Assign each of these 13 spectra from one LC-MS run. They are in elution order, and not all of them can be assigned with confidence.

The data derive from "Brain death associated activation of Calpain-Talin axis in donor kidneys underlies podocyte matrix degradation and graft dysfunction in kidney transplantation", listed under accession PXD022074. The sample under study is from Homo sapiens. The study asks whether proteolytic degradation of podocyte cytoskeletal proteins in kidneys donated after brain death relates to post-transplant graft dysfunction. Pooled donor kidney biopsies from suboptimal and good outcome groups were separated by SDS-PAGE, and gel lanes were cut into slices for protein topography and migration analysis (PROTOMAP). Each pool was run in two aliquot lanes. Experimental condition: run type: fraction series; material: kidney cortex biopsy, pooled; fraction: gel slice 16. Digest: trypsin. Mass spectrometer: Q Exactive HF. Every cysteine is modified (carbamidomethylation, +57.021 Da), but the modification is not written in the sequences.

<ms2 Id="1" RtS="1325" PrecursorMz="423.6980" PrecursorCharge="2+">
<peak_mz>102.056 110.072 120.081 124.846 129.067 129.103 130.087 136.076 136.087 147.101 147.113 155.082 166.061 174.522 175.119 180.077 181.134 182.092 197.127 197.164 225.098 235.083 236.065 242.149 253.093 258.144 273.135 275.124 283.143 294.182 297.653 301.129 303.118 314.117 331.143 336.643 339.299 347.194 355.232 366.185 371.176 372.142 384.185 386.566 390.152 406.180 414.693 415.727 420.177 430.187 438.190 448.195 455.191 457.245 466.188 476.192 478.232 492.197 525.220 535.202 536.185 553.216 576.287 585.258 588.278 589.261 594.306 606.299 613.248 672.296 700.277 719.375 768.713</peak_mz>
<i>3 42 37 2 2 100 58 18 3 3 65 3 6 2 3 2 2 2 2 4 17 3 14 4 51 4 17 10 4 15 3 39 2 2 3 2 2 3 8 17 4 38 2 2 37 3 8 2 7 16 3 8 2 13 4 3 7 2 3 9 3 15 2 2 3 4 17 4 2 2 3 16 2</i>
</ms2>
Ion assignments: nothing assigned
Interpretation: unidentified

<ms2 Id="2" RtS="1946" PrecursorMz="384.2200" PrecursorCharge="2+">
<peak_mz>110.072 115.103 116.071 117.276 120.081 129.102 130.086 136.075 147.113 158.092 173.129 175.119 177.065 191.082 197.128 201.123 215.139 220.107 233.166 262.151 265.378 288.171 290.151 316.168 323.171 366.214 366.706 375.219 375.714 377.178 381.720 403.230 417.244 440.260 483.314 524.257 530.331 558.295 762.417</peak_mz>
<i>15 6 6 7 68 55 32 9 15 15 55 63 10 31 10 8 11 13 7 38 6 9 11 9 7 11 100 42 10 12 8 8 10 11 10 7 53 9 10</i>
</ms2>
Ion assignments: nothing assigned
Interpretation: unidentified

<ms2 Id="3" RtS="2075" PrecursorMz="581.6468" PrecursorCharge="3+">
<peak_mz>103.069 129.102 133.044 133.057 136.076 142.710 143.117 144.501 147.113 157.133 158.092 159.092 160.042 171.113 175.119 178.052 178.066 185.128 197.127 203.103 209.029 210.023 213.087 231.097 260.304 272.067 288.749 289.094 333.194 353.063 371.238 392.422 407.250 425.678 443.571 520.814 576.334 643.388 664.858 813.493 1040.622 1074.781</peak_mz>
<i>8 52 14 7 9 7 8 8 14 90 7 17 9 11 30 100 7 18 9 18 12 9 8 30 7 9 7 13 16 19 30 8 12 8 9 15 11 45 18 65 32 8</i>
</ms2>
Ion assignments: 175.119: y1, 371.238: y3, 643.388: y6, 813.493: y8, 407.250: y8^2, 1040.622: y11, 520.814: y11^2, 664.858: y13^2, 185.128: b2, 158.092: y1-17, 576.334: y12-17^2, 157.133: a2, 143.117: AV-28 internal, 171.113: AV internal, 197.127: PV internal, 203.103: TE-28 internal, 213.087: TE-18 internal, 231.097: TE internal, 289.094: CQ internal, 133.044: imm C(cam)
Interpretation: ALTECQGAVGLGSKPVR - 0.90
Formula: C73H127N23O24S
Share of listed intensity explained: 58%
Bond coverage: 7 of 16
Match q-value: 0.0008
Residues whose order the peaks leave open: A1-L2, T3-E4, C5-Q6, G7-V9, G10-L11, G12-K14, P15-V16

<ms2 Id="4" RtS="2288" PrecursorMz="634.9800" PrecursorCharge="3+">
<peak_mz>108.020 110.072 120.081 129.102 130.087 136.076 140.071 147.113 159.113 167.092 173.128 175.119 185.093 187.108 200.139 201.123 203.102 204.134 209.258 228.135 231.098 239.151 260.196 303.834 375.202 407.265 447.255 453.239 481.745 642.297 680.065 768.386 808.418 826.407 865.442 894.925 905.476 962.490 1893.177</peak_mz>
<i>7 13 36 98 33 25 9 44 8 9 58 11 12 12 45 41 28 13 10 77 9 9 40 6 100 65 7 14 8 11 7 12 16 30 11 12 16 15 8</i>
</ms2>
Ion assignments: nothing assigned
Interpretation: unassigned

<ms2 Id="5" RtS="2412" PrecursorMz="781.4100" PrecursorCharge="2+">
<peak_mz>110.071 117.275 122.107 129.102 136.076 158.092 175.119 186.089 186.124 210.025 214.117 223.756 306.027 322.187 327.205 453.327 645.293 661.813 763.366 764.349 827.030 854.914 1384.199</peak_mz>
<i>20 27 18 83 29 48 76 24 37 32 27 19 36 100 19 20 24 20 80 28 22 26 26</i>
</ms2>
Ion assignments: nothing assigned
Interpretation: no reliable match

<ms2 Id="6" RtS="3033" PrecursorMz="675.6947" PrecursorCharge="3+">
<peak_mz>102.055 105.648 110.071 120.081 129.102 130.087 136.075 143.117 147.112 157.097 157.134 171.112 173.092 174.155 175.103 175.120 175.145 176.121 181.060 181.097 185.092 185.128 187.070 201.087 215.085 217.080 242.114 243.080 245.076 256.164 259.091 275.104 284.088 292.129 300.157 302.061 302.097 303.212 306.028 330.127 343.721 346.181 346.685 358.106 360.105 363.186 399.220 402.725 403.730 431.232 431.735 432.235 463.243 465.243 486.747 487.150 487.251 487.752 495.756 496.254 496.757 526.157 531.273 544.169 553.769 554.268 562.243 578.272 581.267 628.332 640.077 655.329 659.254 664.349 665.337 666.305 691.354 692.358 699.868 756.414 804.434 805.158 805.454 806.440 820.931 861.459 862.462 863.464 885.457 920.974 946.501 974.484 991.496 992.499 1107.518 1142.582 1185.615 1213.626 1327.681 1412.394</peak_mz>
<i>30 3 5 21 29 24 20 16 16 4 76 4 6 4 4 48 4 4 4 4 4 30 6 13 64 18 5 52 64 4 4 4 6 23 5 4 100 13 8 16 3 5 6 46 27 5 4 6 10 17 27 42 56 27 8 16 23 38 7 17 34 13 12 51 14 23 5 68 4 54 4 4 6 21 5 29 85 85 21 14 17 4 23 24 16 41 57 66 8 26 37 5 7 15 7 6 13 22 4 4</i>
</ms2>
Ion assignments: 147.112: y1, 363.186: y3, 531.273: y5, 628.332: y6, 1327.681: y12, 664.349: y12^2, 699.868: y13^2, 756.414: y14^2, 820.931: y15^2, 885.457: y16^2, 920.974: y17^2, 185.128: b2, 256.164: b3, 129.102: y1-18, 130.087: y1-17, 173.092: y3-18^2, 1213.626: y11-17, 691.354: y13-17^2, 157.134: a2, 330.127: AEE internal, 102.055: imm E, 120.081: imm F
Interpretation: AIAEELAPERGFLPPASEK - 0.99
Formula: C91H145N23O29
Share of listed intensity explained: 26%
Bond coverage: 10 of 18
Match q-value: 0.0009
Residues whose order the peaks leave open: A1-I2, P8-L13, P15-A16, S17-E18

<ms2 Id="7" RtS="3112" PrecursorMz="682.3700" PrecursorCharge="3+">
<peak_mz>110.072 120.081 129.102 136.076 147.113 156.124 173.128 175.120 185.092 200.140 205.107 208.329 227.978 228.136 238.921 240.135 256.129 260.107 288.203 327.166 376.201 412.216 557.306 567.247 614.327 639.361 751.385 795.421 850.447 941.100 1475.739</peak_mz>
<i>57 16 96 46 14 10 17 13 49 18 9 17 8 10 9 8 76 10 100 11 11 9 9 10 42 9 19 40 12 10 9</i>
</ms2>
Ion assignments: nothing assigned
Interpretation: unknown

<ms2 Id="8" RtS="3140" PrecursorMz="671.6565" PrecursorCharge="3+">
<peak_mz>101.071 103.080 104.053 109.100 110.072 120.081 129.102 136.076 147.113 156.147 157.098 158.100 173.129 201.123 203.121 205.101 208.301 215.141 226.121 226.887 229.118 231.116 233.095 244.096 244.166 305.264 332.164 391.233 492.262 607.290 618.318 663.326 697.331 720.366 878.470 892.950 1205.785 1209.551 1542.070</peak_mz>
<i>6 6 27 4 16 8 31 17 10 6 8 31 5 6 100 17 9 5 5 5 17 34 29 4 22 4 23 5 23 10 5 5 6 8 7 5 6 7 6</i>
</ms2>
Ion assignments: 147.113: y1, 492.262: y4, 607.290: y5, 720.366: y6, 1209.551: y10, 231.116: b2, 332.164: b3, 129.102: y1-18, 203.121: a2, 173.129: VT-28 internal, 201.123: VT internal, 205.101: TM-28 internal, 229.118: VE internal, 233.095: TM internal, 101.071: imm Q, 104.053: imm M
Interpretation: MVTMVEIDQM(+15.99)VIDGCKK - 0.85 or MVTM(+15.99)VEIDQMVIDGCKK - 0.05
Localization is not certain.
Formula: C83H145N21O28S4
Share of listed intensity explained: 64%
Bond coverage: 7 of 16
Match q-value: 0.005
Residues whose order the peaks leave open: M1-V2, M4-I7, D8-V11, G14-K16

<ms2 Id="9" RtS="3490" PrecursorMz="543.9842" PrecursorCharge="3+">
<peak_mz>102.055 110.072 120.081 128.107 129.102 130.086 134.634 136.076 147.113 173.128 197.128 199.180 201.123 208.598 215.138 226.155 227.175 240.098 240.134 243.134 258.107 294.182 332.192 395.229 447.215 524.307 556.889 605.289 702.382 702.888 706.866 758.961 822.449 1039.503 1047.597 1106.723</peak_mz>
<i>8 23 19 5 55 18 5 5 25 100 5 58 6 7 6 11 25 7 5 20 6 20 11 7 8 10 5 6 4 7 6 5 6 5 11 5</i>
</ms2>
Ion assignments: 147.113: y1, 294.182: y2, 395.229: y3, 822.449: y6, 1047.597: y8, 524.307: y8^2, 702.382: y11^2, 227.175: b2, 129.102: y1-18, 130.086: y1-17, 199.180: a2, 102.055: imm E, 120.081: imm F, 702.888: y11^2+i
Interpretation: ILIENPKQWLTFK - 0.99
Formula: C79H124N18O19
Share of listed intensity explained: 51%
Bond coverage: 6 of 12
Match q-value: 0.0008
Residues whose order the peaks leave open: I3-N5, P6-K7, Q8-L10

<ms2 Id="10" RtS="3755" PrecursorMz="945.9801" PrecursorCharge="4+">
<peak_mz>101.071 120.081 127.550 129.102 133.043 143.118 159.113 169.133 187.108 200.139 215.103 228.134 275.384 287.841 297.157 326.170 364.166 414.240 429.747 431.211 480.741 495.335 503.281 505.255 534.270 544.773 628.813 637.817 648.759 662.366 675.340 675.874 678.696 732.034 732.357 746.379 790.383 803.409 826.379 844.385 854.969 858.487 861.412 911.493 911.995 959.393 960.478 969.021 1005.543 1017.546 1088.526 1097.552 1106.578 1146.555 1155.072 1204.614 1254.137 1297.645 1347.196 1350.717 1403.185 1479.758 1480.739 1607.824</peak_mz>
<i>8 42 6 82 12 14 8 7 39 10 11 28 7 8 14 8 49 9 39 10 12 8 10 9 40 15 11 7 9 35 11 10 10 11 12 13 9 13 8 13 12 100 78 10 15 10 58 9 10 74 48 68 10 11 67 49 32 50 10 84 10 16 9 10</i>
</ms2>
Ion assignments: nothing assigned
Interpretation: not identified

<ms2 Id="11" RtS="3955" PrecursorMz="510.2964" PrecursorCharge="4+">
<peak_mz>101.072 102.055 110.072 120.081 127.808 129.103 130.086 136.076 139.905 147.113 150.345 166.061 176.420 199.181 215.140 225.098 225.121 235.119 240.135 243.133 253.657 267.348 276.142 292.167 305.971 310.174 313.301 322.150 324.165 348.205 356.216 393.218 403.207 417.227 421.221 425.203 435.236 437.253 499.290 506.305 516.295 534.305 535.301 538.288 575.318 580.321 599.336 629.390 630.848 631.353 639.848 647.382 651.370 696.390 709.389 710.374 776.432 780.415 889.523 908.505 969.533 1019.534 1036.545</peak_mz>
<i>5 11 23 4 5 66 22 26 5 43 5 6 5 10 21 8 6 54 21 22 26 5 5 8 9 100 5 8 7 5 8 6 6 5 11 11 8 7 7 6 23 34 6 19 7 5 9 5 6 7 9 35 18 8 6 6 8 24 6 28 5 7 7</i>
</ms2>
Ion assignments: 147.113: y1, 310.174: y2, 425.203: y3, 538.288: y4, 651.370: y5, 780.415: y6, 908.505: y7, 575.318: y9^2, 639.848: y10^2, 696.390: y11^2, 348.205: b3, 435.236: b4, 534.305: b5, 647.382: b6, 889.523: b8, 631.353: b16^3, 129.103: y1-18, 130.086: y1-17, 292.167: y2-18, 1019.534: y8-17, 630.848: y10-18^2, 417.227: b4-18, 516.295: b5-18, 506.305: a5, 215.140: LE-28 internal, 225.098: HS internal, 225.121: LE-18 internal, 235.119: PH internal, 243.133: LE internal, 322.150: PHS internal, 324.165: HSV internal, 356.216: LLE internal, 421.221: PHSV internal, 437.253: HSVL internal, 499.290: EIQK internal, 101.072: imm Q, 102.055: imm E, 110.072: imm H, 136.076: imm Y
Interpretation: LPHSVLLEIQKELLDYK - 0.99
Formula: C95H156N22O27
Share of listed intensity explained: 80%
Bond coverage: 13 of 16
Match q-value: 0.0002
Residues whose order the peaks leave open: L1-H3, I9-Q10

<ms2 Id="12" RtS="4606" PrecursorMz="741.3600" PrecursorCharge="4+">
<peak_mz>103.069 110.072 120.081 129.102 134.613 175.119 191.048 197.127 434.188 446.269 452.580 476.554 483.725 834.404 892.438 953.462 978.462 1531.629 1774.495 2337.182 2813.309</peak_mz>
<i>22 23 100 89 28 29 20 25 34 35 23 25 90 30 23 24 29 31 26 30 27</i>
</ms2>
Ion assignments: nothing assigned
Interpretation: not identified

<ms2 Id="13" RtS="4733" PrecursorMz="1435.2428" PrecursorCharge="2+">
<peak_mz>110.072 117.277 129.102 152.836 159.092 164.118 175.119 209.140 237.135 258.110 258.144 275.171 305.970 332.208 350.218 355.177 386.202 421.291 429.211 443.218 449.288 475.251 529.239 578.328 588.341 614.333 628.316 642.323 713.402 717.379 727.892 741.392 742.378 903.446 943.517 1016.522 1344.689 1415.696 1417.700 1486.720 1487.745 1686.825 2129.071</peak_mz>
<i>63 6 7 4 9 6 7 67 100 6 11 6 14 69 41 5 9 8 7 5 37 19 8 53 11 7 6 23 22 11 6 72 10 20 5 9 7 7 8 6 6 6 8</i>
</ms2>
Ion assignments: 275.171: y2, 475.251: y4, 588.341: y5, 717.379: y6, 903.446: y7, 1016.522: y8, 1344.689: y11, 1415.696: y12, 2129.071: y19, 237.135: b2, 350.218: b3, 449.288: b4, 578.328: b5, 741.392: b6, 727.892: b13^2, 129.102: y1-18, 258.144: y2-17, 386.202: y3-18, 332.208: b3-18, 209.140: a2, 421.291: a4, 713.402: a6, 258.110: QE internal, 429.211: ELW internal, 110.072: imm H, 159.092: imm W
Interpretation: HVLVEYPMTLSLAAAQELWELAEQK - 0.99
Formula: C131H205N31O39S
Share of listed intensity explained: 84%
Bond coverage: 13 of 24
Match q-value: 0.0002
Residues whose order the peaks leave open: H1-V2, P7-A13, A15-E17, A22-E23, Q24-K25